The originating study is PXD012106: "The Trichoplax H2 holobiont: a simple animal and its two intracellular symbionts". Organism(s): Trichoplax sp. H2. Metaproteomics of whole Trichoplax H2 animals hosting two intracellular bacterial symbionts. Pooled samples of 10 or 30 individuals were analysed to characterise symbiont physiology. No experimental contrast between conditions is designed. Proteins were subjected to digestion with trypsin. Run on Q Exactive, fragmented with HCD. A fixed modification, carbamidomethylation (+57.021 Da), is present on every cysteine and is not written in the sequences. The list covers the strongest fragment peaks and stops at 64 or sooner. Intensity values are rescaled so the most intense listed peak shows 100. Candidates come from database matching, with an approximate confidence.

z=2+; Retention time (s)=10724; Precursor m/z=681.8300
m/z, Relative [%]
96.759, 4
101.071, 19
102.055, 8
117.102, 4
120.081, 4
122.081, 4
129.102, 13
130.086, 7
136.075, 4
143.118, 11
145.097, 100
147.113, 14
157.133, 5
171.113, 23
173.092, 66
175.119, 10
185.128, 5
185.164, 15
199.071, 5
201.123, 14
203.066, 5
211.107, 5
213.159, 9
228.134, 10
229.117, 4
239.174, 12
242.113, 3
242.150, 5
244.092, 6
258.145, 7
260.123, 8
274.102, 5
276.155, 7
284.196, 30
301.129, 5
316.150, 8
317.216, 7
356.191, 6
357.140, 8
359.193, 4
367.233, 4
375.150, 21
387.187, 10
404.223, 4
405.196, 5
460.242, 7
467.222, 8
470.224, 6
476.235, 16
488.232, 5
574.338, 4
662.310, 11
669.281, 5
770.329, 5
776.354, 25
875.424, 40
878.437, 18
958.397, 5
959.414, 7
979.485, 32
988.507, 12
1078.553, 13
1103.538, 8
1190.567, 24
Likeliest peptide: TASDIVNWAEEK
How sure: high, 99%
Mods: none
Elemental formula: C59H91N15O22
Theoretical neutral mass: 1361.6463 Da
Share of listed intensity explained: 63%
Backbone bonds with an ion: 10 of 11
Neutral mass: 1361.645 Da
Residues whose order the peaks leave open: T1-A2
Peak assignments: 102.055 (immonium E) | 129.102 (y1-H2O) | 130.086 (y1-NH3) | 145.097 (a2) | 147.113 (y1) | 173.092 (b2) | 185.164 (int IV-CO) | 201.123 (int DI-CO) | 203.066 (int SD) | 213.159 (int IV) | 229.117 (int DI) | 242.113 (b3-H2O) | 258.145 (y2-H2O) | 260.123 (b3) | 274.102 (int ASD) | 276.155 (y2) | 301.129 (int NW) | 316.150 (int SDI) | 357.140 (b4-H2O) | 375.150 (b4) | 387.187 (y3-H2O) | 405.196 (y3) | 460.242 (a5) | 470.224 (b5-H2O) | 476.235 (y4) | 488.232 (b5) | 662.310 (y5) | 776.354 (y6) | 875.424 (y7) | 988.507 (y8) | 1103.538 (y9) | 1190.567 (y10)
Probable second peptide in the scan: VQQLQEDIESTTSDYER, 3+, precursor 680.98. Ions: 175.119 (y1) | 228.134 (b2) | 356.191 (b3) | 467.222 (y3) | 669.281 (y5) | 770.329 (y6)